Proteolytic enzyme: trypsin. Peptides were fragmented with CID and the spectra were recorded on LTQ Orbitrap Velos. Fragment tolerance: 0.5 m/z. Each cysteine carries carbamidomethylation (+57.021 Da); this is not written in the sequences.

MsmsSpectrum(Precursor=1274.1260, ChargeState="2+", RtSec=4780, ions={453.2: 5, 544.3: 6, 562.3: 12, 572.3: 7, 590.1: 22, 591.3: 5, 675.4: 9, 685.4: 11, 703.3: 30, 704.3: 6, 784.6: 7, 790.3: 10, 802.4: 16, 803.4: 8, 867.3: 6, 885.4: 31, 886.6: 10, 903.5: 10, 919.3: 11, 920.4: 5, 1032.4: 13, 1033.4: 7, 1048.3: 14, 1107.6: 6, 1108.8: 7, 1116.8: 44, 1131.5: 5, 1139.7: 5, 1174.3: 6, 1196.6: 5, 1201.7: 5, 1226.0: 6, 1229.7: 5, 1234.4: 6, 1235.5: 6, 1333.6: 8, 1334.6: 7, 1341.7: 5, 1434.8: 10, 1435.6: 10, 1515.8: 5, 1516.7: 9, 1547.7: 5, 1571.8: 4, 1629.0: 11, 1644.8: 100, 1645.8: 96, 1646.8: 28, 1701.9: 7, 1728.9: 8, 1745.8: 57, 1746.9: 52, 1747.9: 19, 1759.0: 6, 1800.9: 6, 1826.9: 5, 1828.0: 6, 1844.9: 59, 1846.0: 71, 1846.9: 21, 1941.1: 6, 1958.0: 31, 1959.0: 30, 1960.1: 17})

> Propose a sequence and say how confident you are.
SLDHHIVTPLTAMVIENEAGDER - very high

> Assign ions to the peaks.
{"453.2": "b4", "562.3": "a5", "572.3": "b5-H2O", "590.1": "b5", "591.3": "b5 isotope", "675.4": "a6", "685.4": "b6-H2O", "703.3": "b6", "704.3": "b6 isotope", "790.3": "y7", "802.4": "b7", "803.4": "b7 isotope", "885.4": "b8-H2O", "886.6": "b8-H2O isotope", "903.5": "b8", "919.3": "y8", "920.4": "y8 isotope", "1032.4": "y9", "1033.4": "y9 isotope", "1048.3": "y19++", "1107.6": "y20-H2O++", "1116.8": "y20++", "1131.5": "y10", "1174.3": "y21++", "1196.6": "b11-H2O", "1333.6": "y12", "1334.6": "y12 isotope", "1434.8": "y13", "1435.6": "y13 isotope", "1515.8": "b14", "1547.7": "y14", "1629.0": "b15", "1644.8": "y15", "1645.8": "y15 isotope", "1728.9": "y16-NH3", "1745.8": "y16", "1746.9": "y16 isotope", "1826.9": "y17-H2O", "1844.9": "y17", "1846.0": "y17 isotope", "1941.1": "y18-NH3", "1958.0": "y18", "1959.0": "y18 isotope"}

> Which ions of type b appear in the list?
b4, b5, b6, b7, b8, b14 and b15.

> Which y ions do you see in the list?
y7, y8, y9, y10, y12, y13, y14, y15, y16, y17, y18, y19, y20 and y21.

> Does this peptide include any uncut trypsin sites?
No, none.

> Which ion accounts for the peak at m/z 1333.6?
For m/z 1333.6, the assignment is y12: the last 12 residues (AMVIENEAGDER), charge 1+.